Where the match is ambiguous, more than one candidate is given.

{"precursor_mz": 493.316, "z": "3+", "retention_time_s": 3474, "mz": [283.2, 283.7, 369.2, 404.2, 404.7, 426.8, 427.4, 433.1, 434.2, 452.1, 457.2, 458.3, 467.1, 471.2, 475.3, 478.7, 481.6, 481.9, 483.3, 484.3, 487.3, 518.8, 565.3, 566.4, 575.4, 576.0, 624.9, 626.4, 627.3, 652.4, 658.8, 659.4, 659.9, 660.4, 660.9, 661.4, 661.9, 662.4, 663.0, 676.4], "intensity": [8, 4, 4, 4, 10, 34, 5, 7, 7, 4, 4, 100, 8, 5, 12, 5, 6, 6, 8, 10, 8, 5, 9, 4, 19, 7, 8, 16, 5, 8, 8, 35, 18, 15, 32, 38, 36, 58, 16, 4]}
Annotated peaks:
426.8,b2++
483.3,b3++
487.3,precursor-H2O+++
518.8,b4++
575.4,b5++
626.4,y6
627.3,y6 isotope
652.4,b7++
Match: (tmtpro)-K(tmtpro)DLALPGR
Probability: 90%
Modifications: a TMTpro tag on the N-terminus and a TMTpro tag on K1 | Molecular formula: C54[13C]14H118N14[15N]4O17 | Calculated monoisotopic mass: 1476.9273 Da | Intensity explained: 17% | Bond coverage: 5 of 7 | Protein: Beta-glucosidase (KY5_2472c, A0A291Q6S7) | Protein positions: 584-591 | Species: Streptomyces formicae | Neutral mass: 1476.926 Da | Order taken from the database: K1-D2, P6-G7

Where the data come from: Source organism: Streptomyces formicae. The sample: material: whole-cell biomass; medium: SFM agar; time: 5 days growth. For digestion, trypsin was used. Mass spectrometer Orbitrap Eclipse, fragmentation CID. Fragment tolerance: 0.5 m/z.